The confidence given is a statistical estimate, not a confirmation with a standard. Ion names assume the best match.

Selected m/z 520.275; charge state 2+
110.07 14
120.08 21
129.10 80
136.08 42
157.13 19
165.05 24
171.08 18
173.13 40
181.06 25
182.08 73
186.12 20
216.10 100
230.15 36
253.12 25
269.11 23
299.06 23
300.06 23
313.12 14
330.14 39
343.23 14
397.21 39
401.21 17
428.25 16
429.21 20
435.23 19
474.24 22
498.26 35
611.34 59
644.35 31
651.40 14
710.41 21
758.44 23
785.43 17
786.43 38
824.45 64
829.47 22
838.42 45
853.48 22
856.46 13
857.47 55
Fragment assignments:
- 182.08: y1 +Y
- 269.11: y2 +S
- 397.21: y3 +K
- 498.26: y4 +T
- 611.34: y5 +L
- 710.41: y6 +V
- 824.45: y7 +N
- 216.10: b2 +SQ
- 330.14: b3 +N
- 429.21: b4 +V
- 313.12: b3-17
- 401.21: a4
- 230.15: internal TK
- 343.23: internal LTK
- 428.25: internal NVLT
- 136.08: imm(Y)
Peptide call: SQNVLTKSY (prob. 99%)
Chemical formula: C45H74N12O16
Protein: Macrophage-expressed gene 1 protein (MPEG1, Q2M385)
Location: 258-266
Species: Homo sapiens
Measured neutral mass: 1038.535 Da

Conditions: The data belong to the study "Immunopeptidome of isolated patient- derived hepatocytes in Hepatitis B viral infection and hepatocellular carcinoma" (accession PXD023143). The origin of the sample is Homo sapiens. Experimental condition: extract: HLA-I bound peptides (immunoprecipitation). The peptides were analyzed without enzymatic digestion. The instrument was Orbitrap Fusion Lumos, and the fragmentation method was HCD.